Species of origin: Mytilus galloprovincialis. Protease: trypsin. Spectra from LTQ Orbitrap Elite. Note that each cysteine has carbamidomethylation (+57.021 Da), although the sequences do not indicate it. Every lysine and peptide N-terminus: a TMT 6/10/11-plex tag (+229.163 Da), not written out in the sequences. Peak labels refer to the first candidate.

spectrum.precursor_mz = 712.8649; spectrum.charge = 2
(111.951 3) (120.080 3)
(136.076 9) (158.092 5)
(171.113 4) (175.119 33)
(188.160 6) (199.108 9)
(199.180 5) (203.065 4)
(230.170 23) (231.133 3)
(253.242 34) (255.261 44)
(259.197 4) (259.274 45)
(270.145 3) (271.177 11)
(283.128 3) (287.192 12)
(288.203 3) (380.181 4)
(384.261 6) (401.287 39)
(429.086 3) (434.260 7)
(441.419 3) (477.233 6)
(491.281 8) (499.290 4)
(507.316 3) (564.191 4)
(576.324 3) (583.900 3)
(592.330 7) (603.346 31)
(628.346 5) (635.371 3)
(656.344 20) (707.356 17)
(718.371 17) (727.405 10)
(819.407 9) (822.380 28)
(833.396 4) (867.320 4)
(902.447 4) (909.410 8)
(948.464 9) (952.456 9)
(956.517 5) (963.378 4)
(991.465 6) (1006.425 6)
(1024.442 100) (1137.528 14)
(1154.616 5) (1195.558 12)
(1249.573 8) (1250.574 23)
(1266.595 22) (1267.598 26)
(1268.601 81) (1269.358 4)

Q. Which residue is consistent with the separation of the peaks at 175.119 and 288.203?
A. The separation is 113.084, consistent with leucine or isoleucine (L/I) at residue mass 113.084.

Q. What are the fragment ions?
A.
175.119: y1 +R
288.203: y2 +I
401.287: y3 +L
603.346: y5 +SD
718.371: y6 +D
833.396: y7 +D
991.465: y9 +GT
287.192: b1 +G
434.260: b2 +F
491.281: b3 +G
592.330: b4 +T
707.356: b5 +D
822.380: b6 +D
909.410: b7 +S
1024.442: b8 +D
1137.528: b9 +L
158.092: y1-17
271.177: y2-17
384.261: y3-17
499.290: y4-17
1006.425: b8-18
259.197: a1
203.065: int. DS
120.080: F immonium
230.170: cleaved tag

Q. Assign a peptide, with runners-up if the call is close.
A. GFGTDDSDLIR, probability 0.99

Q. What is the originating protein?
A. Annexin (MGAL_10B044679, A0A8B6DAC4), residues 247 to 257.

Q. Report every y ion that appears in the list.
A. y1, y2, y3, y5, y6, y7 and y9.

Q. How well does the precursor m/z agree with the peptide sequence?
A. Theoretical m/z 712.8646; mass error +0.4 ppm.